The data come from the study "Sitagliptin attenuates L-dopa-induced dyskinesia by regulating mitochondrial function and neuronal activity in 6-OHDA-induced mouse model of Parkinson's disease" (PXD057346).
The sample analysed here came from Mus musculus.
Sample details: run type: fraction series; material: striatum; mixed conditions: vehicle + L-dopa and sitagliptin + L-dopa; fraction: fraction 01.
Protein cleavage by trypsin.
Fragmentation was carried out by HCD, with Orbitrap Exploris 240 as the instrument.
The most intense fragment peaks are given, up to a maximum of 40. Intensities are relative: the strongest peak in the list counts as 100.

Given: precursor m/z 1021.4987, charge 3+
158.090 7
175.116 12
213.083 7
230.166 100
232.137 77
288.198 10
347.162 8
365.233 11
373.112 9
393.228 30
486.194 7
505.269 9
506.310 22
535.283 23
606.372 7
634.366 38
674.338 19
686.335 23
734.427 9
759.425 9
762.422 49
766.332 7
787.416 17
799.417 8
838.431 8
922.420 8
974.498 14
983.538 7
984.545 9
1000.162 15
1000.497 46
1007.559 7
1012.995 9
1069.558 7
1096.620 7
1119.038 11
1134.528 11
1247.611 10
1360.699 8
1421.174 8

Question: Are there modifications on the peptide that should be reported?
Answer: Yes, the peptide carries a TMT 6/10/11-plex tag on the N-terminus, carbamidomethylation on C7, oxidation on M14 and deamidation on N22.

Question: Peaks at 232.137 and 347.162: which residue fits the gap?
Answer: Measured gap 115.025 versus residue mass 115.027: a match to asparagine (N) with deamidation.

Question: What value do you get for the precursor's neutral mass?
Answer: Subtract 1.00728 from the m/z and multiply the result by 3: 3061.474 Da.

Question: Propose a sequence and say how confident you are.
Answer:
#1 (tmt)-YLQQPDC(cam)LLVGTNM(ox)DNRLPLEN(deam)GR (confidence 99%)

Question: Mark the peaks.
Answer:
y1-NH3: 158.09
y1: 175.12
PD internal: 213.08
cleaved tag: 230.17
y2: 232.14
y3: 347.16
a1: 365.23
PDC(cam) internal: 373.11
b1: 393.23
PDC(cam)L internal: 486.19
b2: 506.31
y9++: 535.28
a3: 606.37
b3: 634.37
y6: 686.34
a4: 734.43
b4: 762.42
y7: 799.42
b6: 974.50
precursor-CH4SO+++: 1000.16
precursor-CH4SO+++ 13C: 1000.50
y9: 1069.56
b7: 1134.53
b8: 1247.61
b9: 1360.70

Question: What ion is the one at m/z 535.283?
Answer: For m/z 535.283, the assignment is y9++: the last 9 residues (NRLPLENGR), charge 2+.

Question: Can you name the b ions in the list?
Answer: b1, b2, b3, b4, b6, b7, b8 and b9.